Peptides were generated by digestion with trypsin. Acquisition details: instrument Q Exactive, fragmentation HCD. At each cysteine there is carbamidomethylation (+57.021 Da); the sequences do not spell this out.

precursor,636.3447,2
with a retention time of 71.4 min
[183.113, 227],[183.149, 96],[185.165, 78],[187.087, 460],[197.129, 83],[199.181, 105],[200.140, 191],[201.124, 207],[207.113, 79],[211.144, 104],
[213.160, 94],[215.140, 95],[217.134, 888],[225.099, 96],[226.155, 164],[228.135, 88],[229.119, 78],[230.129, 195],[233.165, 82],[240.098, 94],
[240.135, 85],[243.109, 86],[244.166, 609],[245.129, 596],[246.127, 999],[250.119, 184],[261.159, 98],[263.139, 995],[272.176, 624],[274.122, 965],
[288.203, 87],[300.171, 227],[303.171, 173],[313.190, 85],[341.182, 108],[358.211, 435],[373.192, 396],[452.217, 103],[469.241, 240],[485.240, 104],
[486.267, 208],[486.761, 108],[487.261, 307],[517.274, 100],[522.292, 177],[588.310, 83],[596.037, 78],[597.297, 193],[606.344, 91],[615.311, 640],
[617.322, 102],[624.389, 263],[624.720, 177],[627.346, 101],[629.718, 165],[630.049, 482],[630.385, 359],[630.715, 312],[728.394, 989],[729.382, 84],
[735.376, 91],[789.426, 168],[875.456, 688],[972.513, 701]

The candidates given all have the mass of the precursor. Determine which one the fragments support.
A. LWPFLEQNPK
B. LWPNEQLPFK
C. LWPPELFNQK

A

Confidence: very high, 99%
Peak assignments:
226.155: y2-H2O
244.166: y2
272.176: a2
300.171: b2
341.182: y3-NH3
358.211: y3
469.241: y4-NH3
486.267: y4
486.761: y8++
597.297: y5-H2O
615.311: y5
728.394: y6
875.456: y7
972.513: y8